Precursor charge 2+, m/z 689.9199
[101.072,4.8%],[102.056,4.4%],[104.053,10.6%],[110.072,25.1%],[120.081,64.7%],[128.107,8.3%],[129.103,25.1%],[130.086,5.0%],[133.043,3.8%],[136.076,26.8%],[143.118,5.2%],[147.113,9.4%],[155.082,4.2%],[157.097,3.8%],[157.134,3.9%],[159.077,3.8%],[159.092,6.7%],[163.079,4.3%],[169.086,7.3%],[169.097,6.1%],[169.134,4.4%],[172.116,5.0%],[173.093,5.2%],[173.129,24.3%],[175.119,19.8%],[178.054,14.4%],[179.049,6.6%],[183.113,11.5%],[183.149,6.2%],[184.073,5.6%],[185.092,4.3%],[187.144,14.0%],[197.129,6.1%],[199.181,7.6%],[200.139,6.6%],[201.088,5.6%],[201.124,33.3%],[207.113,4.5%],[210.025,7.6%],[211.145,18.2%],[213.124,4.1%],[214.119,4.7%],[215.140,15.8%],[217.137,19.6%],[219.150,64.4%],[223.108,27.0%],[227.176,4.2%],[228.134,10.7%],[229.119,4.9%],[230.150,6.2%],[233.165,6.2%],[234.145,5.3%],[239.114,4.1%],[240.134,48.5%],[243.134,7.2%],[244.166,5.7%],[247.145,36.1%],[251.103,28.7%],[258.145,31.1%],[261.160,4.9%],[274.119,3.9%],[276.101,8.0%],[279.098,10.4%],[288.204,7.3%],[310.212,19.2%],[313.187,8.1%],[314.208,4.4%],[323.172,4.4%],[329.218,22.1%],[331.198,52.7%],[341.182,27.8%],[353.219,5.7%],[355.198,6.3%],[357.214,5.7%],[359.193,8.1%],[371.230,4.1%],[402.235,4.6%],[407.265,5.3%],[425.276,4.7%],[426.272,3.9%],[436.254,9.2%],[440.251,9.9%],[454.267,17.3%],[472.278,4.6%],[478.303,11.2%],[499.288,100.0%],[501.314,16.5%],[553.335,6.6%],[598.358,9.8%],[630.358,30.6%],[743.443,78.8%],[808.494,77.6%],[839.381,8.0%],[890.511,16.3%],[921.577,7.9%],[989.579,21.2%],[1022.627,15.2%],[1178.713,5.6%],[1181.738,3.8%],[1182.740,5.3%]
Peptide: VTGVTIPLVPAPSK
Probability: 0.99
Bonds covered: 11 of 13 | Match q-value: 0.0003 | Measured neutral mass: 1377.825 Da | Order not fixed by the main ion series: V1-T2, P7-L8
Fragment ions: 147.113 = y1; 234.145 = y2; 331.198 = y3; 402.235 = y4; 499.288 = y5; 598.358 = y6; 808.494 = y8; 921.577 = y9; 1022.627 = y10; 1178.713 = y12; 201.124 = b2; 258.145 = b3; 357.214 = b4; 129.103 = y1-18; 130.086 = y1-17; 313.187 = y3-18; 183.113 = b2-18; 240.134 = b3-18; 440.251 = b5-18; 553.335 = b6-18; 173.129 = a2; 230.150 = a3; 329.218 = a4; 310.212 = int. PLV; 314.208 = int. VTI; 359.193 = int. TGVT; 371.230 = int. GVTI; 407.265 = int. PLVP; 425.276 = int. TIPL; 478.303 = int. PLVPA

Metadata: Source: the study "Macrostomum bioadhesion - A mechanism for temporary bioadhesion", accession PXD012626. The sample originates from Macrostomum lignano. Sample conditions: strain: DV1; material: tail tissue; extract: deglycosylated. Enzymatic digestion was performed using trypsin. MS2 spectra: HCD, acquired on Q Exactive.